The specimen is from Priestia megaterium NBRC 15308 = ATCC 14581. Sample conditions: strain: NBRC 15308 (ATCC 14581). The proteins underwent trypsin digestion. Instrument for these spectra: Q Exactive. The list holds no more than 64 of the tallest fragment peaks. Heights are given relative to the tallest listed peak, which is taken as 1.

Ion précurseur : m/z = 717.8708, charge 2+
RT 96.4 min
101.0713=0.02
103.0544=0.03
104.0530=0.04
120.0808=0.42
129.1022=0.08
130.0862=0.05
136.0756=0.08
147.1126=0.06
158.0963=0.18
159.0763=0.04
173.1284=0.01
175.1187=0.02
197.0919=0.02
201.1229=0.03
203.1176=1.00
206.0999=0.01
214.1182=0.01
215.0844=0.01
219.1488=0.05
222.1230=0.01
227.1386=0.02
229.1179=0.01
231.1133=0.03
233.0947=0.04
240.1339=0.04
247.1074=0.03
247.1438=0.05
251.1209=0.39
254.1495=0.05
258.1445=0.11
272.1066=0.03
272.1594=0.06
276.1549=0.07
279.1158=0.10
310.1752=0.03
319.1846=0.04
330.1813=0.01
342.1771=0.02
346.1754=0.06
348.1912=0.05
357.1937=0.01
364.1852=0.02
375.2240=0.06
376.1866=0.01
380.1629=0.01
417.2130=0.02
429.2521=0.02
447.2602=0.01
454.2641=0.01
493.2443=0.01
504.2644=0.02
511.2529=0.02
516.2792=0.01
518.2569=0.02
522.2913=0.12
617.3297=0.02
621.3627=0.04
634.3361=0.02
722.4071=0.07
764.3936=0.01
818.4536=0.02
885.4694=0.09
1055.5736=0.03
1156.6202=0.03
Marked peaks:
mz,ion
104.05,imm M
120.08,imm F
129.10,y1-18
130.09,y1-17
136.08,imm Y
147.11,y1
159.08,internal TG
173.13,internal TV-28
201.12,internal TV
215.08,internal MT-18
219.15,internal VF-28
229.12,internal VE
233.09,internal MT
247.14,internal VF
251.12,a2
254.15,internal TGL-18
258.14,y2-18
272.16,internal TGL
276.15,y2
279.12,b2
330.18,internal TVF-18
346.18,internal YTV-18
348.19,internal TVF
364.19,internal YTV
375.22,y3
376.19,internal FVE
380.16,b3
447.26,internal TVFV
511.25,internal YTVF
522.29,y4
621.36,y5
722.41,y6
885.47,y7
1055.57,y9
1156.62,y10
What it could be:
  FMTGLYTVFVEK [high, 99%]
Modified residues: none
Precursor mass error: +0.4 ppm
Explained intensity: 58%
Source protein: Succinate--CoA ligase [ADP-forming] subunit beta (sucC, A0A0B6AYZ8)
Position in protein: 180-191
Protein's organism: Priestia megaterium
Order not shown by the fragments: F1-M2, G4-L5